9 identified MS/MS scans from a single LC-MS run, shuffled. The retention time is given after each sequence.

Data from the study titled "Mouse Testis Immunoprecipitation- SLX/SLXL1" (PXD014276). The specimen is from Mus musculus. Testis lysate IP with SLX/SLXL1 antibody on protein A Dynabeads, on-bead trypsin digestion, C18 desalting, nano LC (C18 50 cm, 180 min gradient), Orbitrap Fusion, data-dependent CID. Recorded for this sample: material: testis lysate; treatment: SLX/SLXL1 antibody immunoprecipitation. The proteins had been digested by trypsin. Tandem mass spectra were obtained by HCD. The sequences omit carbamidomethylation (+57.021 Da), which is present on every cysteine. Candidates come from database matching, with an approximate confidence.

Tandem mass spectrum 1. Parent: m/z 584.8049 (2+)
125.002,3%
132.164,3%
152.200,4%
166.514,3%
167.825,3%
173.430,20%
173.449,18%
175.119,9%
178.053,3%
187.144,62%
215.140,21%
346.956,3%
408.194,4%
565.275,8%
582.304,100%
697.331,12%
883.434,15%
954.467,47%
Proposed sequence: TLASVDPFYR (confident)
Identified fragments:
175.119,y1
187.144,a2
215.140,b2
408.194,int PFY
565.275,y4-NH3
582.304,y4
697.331,y5
883.434,y7
954.467,y8
Recorded at 101.6 min

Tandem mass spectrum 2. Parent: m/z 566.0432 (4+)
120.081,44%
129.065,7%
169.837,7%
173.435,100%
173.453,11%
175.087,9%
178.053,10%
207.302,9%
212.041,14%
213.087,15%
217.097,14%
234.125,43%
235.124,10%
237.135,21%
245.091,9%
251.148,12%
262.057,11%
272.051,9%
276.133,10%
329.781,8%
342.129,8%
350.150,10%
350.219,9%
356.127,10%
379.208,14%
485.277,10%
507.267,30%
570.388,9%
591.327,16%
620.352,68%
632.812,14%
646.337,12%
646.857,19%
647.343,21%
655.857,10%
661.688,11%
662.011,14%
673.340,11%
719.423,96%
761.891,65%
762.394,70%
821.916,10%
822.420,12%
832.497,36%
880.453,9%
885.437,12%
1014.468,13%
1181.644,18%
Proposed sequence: NFQIVHPDEPDHLVLQFGR (confident)
Identified fragments:
120.081,imm F
213.087,int PD
234.125,a2
237.135,int VH
245.091,b2-NH3
251.148,int HL
276.133,int FQ
342.129,int PDE
350.219,int IVH
379.208,y3
485.277,y8++
507.267,y4
591.327,y10++
620.352,y5
647.343,y11-NH3++
655.857,y11++
719.423,y6
761.891,y13++
762.394,y13++ 13C
821.916,y14-NH3++
822.420,y14-NH3++ 13C
832.497,y7
1181.644,y10
Recorded at 111.1 min

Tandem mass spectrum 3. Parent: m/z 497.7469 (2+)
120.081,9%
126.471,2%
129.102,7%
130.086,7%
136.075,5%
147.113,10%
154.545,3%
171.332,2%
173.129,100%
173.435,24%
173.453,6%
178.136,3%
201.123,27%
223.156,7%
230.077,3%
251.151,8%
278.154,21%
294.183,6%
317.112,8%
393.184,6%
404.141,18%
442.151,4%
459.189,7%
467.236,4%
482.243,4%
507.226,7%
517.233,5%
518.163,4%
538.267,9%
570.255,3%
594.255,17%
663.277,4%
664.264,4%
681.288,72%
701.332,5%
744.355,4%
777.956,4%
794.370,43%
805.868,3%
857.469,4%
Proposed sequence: SLISSNDMK (confident)
Identified fragments:
129.102,y1-H2O
130.086,y1-NH3
147.113,y1
173.129,a2
201.123,b2
230.077,int ND
278.154,y2
317.112,int SND
393.184,y3
404.141,int SSND
507.226,y4
594.255,y5
663.277,y6-H2O
664.264,y6-NH3
681.288,y6
794.370,y7
Recorded at 56.8 min

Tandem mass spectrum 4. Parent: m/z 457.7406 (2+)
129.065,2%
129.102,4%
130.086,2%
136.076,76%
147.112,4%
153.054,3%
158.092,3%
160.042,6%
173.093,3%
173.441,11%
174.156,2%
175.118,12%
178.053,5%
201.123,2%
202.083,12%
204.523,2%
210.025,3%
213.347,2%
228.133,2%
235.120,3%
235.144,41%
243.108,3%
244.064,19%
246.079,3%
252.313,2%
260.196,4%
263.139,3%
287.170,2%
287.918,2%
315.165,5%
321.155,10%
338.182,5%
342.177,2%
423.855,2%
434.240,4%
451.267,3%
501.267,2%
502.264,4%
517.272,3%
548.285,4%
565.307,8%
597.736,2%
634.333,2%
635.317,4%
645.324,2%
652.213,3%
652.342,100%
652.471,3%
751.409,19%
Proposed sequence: YVSNIYR (confident)
Identified fragments:
136.076,imm Y
158.092,y1-NH3
175.118,y1
202.083,int SN
228.133,int NI
235.144,a2
263.139,b2
315.165,int SNI
321.155,y2-NH3
338.182,y2
434.240,y3-NH3
451.267,y3
548.285,y4-NH3
565.307,y4
634.333,y5-H2O
635.317,y5-NH3
652.342,y5
751.409,y6
Recorded at 51.6 min

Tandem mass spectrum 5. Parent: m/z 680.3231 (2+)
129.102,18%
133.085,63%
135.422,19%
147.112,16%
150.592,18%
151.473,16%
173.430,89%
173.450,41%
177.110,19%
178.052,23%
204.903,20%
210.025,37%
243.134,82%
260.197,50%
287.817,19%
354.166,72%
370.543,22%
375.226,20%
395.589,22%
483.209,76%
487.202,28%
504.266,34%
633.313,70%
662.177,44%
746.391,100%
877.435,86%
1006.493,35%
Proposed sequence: [Gln->pyro-Glu]-QELEMLEEDLK (confident)
Identified fragments:
129.102,y1-H2O
147.112,y1
243.134,int EL
260.197,y2
354.166,b3
375.226,y3
483.209,b4
487.202,int LEED
504.266,y4
633.313,y5
746.391,y6
877.435,y7
1006.493,y8
Recorded at 140.7 min

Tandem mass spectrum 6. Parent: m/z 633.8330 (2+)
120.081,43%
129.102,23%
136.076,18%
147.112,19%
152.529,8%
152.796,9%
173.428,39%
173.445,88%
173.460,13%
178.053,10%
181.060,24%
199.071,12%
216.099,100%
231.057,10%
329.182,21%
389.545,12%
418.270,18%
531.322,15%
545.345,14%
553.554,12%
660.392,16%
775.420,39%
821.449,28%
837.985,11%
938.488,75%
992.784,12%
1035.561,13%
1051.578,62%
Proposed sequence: SQIYDLESALK (confident)
Identified fragments:
129.102,y1-H2O
136.076,imm Y
147.112,y1
199.071,b2-NH3
216.099,b2
329.182,b3
418.270,y4
660.392,y6
775.420,y7
938.488,y8
1051.578,y9
Recorded at 107.3 min

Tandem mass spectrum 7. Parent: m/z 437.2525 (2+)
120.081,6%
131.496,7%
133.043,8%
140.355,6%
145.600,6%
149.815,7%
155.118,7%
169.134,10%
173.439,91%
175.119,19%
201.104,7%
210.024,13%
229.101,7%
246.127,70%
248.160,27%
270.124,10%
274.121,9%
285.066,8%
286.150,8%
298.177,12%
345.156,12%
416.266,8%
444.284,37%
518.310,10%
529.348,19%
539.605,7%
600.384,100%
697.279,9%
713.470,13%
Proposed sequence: CLALLQR (confident)
Identified fragments:
133.043,a1
175.119,y1
246.127,a2
274.121,b2
286.150,y2-NH3
345.156,b3
416.266,y3
529.348,y4
600.384,y5
713.470,y6
Recorded at 76.2 min

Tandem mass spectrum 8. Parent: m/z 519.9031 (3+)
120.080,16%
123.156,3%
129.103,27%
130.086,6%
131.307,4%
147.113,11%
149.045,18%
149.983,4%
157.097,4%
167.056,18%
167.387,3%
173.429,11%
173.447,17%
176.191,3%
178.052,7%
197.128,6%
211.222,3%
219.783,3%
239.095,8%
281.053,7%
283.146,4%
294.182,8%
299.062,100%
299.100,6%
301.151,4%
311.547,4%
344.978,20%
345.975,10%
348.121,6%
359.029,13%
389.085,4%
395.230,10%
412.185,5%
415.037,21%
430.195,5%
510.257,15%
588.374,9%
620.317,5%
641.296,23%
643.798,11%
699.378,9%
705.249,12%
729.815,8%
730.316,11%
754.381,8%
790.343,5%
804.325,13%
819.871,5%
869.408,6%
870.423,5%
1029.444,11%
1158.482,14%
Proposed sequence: VGDKECDIMDTFK (confident)
Identified fragments:
120.080,imm F
129.103,a2
130.086,y1-NH3
147.113,y1
157.097,b2
294.182,y2
301.151,int GDK
348.121,int MDT
395.230,y3
430.195,int GDKE
510.257,y4
641.296,y5
643.798,y10++
729.815,y12++
730.316,y12++ 13C
754.381,y6
804.325,b7
869.408,y7
1029.444,y8
1158.482,y9
Recorded at 84.2 min

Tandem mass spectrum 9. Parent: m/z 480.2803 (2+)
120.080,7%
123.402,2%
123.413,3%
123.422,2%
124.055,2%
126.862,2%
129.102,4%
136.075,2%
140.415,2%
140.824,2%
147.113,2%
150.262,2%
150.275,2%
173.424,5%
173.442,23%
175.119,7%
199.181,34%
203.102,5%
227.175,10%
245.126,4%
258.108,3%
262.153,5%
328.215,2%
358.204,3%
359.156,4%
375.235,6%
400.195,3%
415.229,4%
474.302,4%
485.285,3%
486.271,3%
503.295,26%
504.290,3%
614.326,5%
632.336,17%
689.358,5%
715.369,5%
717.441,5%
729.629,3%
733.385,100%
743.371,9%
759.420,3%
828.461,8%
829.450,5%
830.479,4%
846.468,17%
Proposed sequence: LLTEQLSR (confident)
Identified fragments:
175.119,y1
199.181,a2
227.175,b2
245.126,y2-NH3
258.108,int EQ
262.153,y2
359.156,int TEQ
375.235,y3
415.229,y7-NH3++
485.285,y4-H2O
486.271,y4-NH3
503.295,y4
614.326,y5-H2O
632.336,y5
715.369,y6-H2O
733.385,y6
828.461,y7-H2O
829.450,y7-NH3
846.468,y7
Recorded at 65.0 min